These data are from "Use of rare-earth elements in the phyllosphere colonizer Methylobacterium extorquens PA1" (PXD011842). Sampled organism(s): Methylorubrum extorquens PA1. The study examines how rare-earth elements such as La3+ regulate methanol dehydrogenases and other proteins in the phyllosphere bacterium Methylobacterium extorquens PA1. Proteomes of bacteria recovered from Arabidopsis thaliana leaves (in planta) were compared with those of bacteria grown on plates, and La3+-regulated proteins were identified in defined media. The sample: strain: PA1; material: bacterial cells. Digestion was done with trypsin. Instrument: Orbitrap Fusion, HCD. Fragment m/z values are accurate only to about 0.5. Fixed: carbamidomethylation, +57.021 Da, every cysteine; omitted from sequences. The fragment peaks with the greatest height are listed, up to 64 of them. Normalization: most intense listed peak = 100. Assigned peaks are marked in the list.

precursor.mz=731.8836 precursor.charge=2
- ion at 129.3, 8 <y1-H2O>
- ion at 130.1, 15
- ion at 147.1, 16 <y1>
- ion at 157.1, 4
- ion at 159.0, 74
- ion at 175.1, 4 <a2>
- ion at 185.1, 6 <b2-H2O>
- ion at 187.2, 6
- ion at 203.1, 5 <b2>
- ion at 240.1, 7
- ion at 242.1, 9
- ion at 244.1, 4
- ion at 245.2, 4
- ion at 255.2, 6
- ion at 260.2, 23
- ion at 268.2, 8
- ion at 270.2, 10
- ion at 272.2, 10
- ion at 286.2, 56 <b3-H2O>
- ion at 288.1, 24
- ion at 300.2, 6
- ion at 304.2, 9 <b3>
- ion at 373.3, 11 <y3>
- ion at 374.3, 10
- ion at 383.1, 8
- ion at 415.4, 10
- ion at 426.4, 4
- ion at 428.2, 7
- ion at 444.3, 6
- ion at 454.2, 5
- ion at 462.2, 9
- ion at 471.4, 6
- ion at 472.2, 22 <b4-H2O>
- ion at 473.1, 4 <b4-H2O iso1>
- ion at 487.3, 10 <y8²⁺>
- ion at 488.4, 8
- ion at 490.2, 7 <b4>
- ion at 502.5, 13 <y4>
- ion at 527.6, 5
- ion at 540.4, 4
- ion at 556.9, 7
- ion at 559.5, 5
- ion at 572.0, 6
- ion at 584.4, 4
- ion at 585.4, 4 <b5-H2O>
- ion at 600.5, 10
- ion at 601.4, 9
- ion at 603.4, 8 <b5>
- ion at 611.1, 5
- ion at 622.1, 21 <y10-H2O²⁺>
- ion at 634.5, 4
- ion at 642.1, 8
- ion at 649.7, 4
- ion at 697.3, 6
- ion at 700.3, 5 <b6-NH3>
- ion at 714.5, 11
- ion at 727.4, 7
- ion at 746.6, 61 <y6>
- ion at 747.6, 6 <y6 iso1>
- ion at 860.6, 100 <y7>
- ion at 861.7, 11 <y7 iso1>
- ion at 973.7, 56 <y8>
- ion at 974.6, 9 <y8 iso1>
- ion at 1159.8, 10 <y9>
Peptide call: DSTWLNPFELLK, 99%
Modified residues: none; Error: +1.5 ppm; Explained intensity: 55%; Backbone bonds with an ion: 8 of 11; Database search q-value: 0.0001; Residues whose order the peaks leave open: D1-S2, P7-F8